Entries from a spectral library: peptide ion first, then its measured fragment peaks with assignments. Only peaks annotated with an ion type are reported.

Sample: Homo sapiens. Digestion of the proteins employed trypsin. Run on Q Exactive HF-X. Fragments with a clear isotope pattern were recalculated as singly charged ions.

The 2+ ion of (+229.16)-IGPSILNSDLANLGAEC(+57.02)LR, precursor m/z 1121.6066
158.09 4 y(1)-NH3
175.12 13 y(1)
230.17 63 whole tag
315.26 29 a(1)
343.25 33 b(1)
400.28 19 b(2)
448.23 7 y(3)
556.37 3 a(4)
577.28 3 y(4)
584.36 14 b(4)
669.45 13 a(5)
697.45 12 b(5)
705.33 9 y(6)
810.53 8 b(6)
818.42 5 y(7)
924.57 4 b(7)
932.46 7 y(8)
1003.50 6 y(9)
1116.58 31 y(10)
1126.63 18 b(9)
1231.61 3 y(11)
1239.72 4 b(10)
1310.75 4 b(11)
1318.64 6 y(12)
1424.79 4 b(12)
1432.69 10 y(13)
1545.77 14 y(14)
1658.86 3 y(15)
1842.94 8 y(17)
1899.96 26 y(18)
2242.21 100 precursor
Probability: 99%

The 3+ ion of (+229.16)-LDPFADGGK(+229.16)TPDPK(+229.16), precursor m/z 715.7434
120.08 6 F immonium
230.17 55 whole tag
315.26 9 a(1)
376.28 13 y(1)
458.28 56 b(2)
473.33 100 y(2)
685.41 6 y(4)
888.47 11 b(6)
1257.76 13 y(8)
1359.77 5 b(9)
1460.82 3 b(10)
1672.90 28 b(12)
1687.94 15 y(12)
1802.97 4 y(13)
2145.22 35 precursor
Probability: 99%

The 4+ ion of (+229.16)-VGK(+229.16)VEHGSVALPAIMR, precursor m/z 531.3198
102.05 8 E immonium
110.07 100 H immonium
175.12 7 y(1)
230.17 35 whole tag
282.18 5 internal ALP
289.13 4 y(2)-NH3
490.28 5 y(4)
587.33 14 y(5)
743.52 5 b(3)
814.59 4 a(4)
842.59 5 b(4)
943.63 6 a(5)
971.63 33 b(5)
1108.69 17 b(6)
1165.71 13 b(7)
1234.73 13 b(8)-H2O
1252.74 10 b(8)
Probability: 99%